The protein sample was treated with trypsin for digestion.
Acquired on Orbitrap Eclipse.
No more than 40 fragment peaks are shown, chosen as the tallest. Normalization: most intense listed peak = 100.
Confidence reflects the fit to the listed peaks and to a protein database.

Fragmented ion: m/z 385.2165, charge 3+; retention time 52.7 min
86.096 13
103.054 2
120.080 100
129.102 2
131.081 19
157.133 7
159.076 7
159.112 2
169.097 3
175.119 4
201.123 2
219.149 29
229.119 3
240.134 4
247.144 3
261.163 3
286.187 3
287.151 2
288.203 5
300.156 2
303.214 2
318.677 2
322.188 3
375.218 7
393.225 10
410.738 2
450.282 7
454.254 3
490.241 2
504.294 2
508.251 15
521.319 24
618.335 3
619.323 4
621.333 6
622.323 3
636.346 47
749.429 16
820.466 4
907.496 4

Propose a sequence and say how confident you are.
FVSAIDAFRK [very strong, 99%]

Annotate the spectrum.
- 86.096: imm. L/I
- 120.080: imm. F
- 129.102: y(1)-H2O+
- 131.081: internal SA-CO
- 159.076: internal SA
- 201.123: internal ID-CO
- 219.149: a(2)+
- 229.119: internal ID
- 247.144: b(2)+
- 261.163: y(4)++
- 286.187: y(2)-NH3+
- 300.156: internal AID
- 303.214: y(2)+
- 318.677: y(5)++
- 375.218: y(6)++
- 410.738: y(7)++
- 450.282: y(3)+
- 454.254: y(8)++
- 490.241: internal DAFR
- 504.294: y(4)-NH3+
- 521.319: y(4)+
- 618.335: y(5)-H2O+
- 619.323: y(5)-NH3+
- 636.346: y(5)+
- 749.429: y(6)+
- 820.466: y(7)+
- 907.496: y(8)+

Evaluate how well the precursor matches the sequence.
The error is -1.3 ppm relative to the theoretical m/z of 385.2170.

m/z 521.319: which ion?
The signal at m/z 521.319 is annotated y(4)+: the last 4 residues (AFRK), charge 1+.